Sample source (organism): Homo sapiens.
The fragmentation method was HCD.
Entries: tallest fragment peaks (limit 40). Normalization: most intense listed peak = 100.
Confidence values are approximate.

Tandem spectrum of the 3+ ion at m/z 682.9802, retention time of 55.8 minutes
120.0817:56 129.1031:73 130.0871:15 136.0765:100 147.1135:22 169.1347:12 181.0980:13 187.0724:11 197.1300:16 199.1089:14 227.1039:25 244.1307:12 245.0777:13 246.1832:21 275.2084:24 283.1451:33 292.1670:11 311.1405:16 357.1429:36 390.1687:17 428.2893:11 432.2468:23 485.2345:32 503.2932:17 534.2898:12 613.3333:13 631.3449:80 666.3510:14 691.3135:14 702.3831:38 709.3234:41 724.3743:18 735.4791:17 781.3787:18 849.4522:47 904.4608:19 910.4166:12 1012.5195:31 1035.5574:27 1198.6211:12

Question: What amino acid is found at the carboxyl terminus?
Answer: K, lysine.

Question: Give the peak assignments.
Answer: {"136.0765": "Imm-Y", "129.1031": "y1-H2O", "120.0817": "Imm-F", "709.3234": "b6", "227.1039": "b2", "432.2468": "y4", "147.1135": "y1", "246.1832": "y2", "781.3787": "y7", "390.1687": "b3", "130.0871": "y1-NH3", "199.1089": "a2", "691.3135": "b6-H2O", "666.3510": "y6", "910.4166": "y8"}

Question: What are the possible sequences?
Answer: PEYTFAIADEEDYAGEVK
Match probability: 99%
Could also be: none